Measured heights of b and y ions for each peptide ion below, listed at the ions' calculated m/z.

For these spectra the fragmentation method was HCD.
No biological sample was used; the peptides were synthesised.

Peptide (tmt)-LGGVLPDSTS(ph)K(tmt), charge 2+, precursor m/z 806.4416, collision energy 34
- 343.25 [470] = b1
- 376.28 [999] = y1
- 400.28 [170] = b2
- 457.30 [250] = b3
- 556.37 [699] = b4
- 669.45 [629] = b5
- 881.53 [360] = b7

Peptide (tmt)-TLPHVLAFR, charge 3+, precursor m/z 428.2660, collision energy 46
- 175.12 [210] = y1
- 322.19 [40] = y2
- 331.22 [679] = b1
- 339.71 [30] = b4++
- 393.22 [60] = y3
- 444.30 [999] = b2
- 506.31 [140] = y4
- 541.35 [30] = b3
- 605.38 [80] = y5
- 678.41 [10] = b4
- 742.44 [20] = y6

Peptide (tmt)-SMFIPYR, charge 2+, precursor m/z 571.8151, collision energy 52
- 175.12 [719] = y1
- 317.20 [719] = b1
- 338.18 [40] = y2
- 435.24 [200] = y3
- 448.24 [999] = b2
- 548.32 [30] = y4
- 595.31 [519] = b3
- 695.39 [30] = y5
- 708.40 [20] = b4

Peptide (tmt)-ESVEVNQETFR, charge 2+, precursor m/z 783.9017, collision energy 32
- 175.12 [500] = y1
- 359.21 [500] = b1
- 423.24 [333] = y3
- 446.24 [333] = b2
- 545.31 [333] = b3
- 674.36 [999] = b4
- 773.42 [666] = b5
- 794.38 [166] = y6
- 887.47 [333] = b6
- 893.45 [333] = y7
- 1015.53 [166] = b7
- 1022.49 [333] = y8
- 1121.56 [166] = y9
- 1144.57 [333] = b8
- 1208.59 [666] = y10
- 1392.68 [166] = b10

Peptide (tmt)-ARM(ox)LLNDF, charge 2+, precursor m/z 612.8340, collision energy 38
- 166.09 [571] = y1
- 281.11 [714] = y2
- 301.21 [143] = b1
- 359.22 [143] = b4++
- 395.16 [285] = y3
- 415.76 [143] = b5++
- 457.31 [214] = b2
- 472.78 [285] = b6++
- 530.29 [999] = b7++
- 830.51 [71] = b5

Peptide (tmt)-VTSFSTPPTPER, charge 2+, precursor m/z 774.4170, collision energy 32
- 175.12 [719] = y1
- 304.16 [20] = y2
- 329.24 [999] = b1
- 401.21 [250] = y3
- 430.29 [350] = b2
- 502.26 [20] = y4
- 517.32 [290] = b3
- 599.31 [80] = y5
- 664.39 [280] = b4
- 696.37 [859] = y6
- 751.42 [450] = b5
- 797.42 [150] = y7
- 852.47 [859] = b6
- 884.45 [260] = y8
- 949.52 [10] = b7
- 1031.52 [170] = y9
- 1118.55 [280] = y10
- 1147.62 [190] = b9
- 1219.60 [779] = y11
- 1373.71 [110] = b11

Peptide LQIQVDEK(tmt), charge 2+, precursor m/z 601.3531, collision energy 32
- 242.15 [999] = b2
- 355.23 [140] = b3
- 376.28 [269] = y1
- 424.24 [32] = y5++
- 480.78 [64] = y6++
- 483.29 [32] = b4
- 505.32 [301] = y2
- 620.35 [591] = y3
- 719.41 [601] = y4
- 847.47 [408] = y5
- 960.56 [483] = y6

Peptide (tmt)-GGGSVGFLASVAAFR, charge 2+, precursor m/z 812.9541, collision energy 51
- 175.12 [320] = y1
- 287.19 [80] = b1
- 322.19 [60] = y2
- 344.21 [60] = b2
- 393.22 [40] = y3
- 401.23 [130] = b3
- 464.26 [60] = y4
- 488.27 [400] = b4
- 563.33 [30] = y5
- 569.32 [30] = y11++
- 587.34 [230] = b5
- 644.36 [999] = b6
- 650.36 [30] = y6
- 721.40 [30] = y7
- 791.42 [569] = b7
- 834.48 [20] = y8
- 904.51 [110] = b8
- 975.55 [50] = b9
- 1038.57 [20] = y10
- 1062.58 [10] = b10

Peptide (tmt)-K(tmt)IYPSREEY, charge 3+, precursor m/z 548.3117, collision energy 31
- 182.08 [210] = y1
- 294.22 [420] = b1++
- 311.12 [20] = y2
- 350.76 [529] = b2++
- 390.68 [30] = y6++
- 432.29 [999] = b3++
- 480.82 [30] = b4++
- 524.33 [200] = b5++
- 587.43 [40] = b1
- 596.27 [20] = y4
- 602.38 [20] = b6++
- 683.30 [30] = y5
- 700.51 [20] = b2
- 731.43 [20] = b8++
- 780.35 [440] = y6
- 943.42 [160] = y7
- 1056.50 [160] = y8

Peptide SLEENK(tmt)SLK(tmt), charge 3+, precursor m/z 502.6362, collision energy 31
- 201.12 [350] = b2
- 330.17 [100] = b3
- 376.28 [799] = y1
- 459.21 [30] = b4
- 465.76 [80] = b6++
- 467.33 [180] = y4++
- 489.36 [250] = y2
- 524.35 [509] = y5++
- 576.39 [529] = y3
- 588.87 [579] = y6++
- 653.39 [999] = y7++